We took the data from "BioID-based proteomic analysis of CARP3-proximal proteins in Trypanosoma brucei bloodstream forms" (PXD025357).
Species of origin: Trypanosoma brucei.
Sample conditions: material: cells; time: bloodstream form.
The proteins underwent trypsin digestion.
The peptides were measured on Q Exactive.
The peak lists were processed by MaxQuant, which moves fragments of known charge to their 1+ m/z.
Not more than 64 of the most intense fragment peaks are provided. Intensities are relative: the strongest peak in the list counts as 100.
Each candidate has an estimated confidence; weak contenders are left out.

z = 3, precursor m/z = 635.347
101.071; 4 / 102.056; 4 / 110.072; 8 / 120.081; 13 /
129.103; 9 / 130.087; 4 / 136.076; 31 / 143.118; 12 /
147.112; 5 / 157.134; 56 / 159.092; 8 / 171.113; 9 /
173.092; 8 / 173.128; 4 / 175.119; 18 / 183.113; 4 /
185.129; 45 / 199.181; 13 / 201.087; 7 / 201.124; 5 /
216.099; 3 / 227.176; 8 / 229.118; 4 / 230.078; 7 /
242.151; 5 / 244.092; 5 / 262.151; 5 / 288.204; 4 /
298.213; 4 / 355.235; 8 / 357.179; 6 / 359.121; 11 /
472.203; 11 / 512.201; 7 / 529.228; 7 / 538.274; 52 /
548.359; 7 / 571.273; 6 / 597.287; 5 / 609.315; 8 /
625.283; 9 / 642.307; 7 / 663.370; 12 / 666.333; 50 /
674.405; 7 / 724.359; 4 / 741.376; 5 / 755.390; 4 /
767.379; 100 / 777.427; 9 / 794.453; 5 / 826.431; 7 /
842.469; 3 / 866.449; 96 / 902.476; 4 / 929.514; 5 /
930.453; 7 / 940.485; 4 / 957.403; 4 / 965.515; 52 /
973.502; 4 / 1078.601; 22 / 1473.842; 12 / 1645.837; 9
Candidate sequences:
1. ALIGIDNELVVTGAPHER	99%
Mods: none
Formula: C83H138N24O27
Matched intensity: 72%
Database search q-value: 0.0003
Source protein: Calcium motive p-type ATPase, putative (Tb09.244.2570, Q38CW7)
Organism: Trypanosoma brucei
Precursor neutral mass: 1903.019 Da
Explained peaks: 102.056 imm E; 110.072 imm H; 143.118 internal-IG-CO; 157.134 a2; 171.113 internal-IG; 173.128 internal-VT-CO; 175.119 y1; 183.113 internal-VT-H2O; 185.129 b2; 199.181 internal-LI-CO; 201.124 internal-VT; 216.099 internal-NE-CO; 227.176 internal-LI; 229.118 internal-ID; 230.078 internal-DN; 244.092 internal-NE; 298.213 b3; 355.235 b4; 357.179 internal-NEL; 359.121 internal-DNE; 472.203 internal-IDNE; 538.274 y4; 609.315 y5; 666.333 y6; 767.379 y7; 826.431 b8; 866.449 y8; 965.515 y9; 1078.601 y10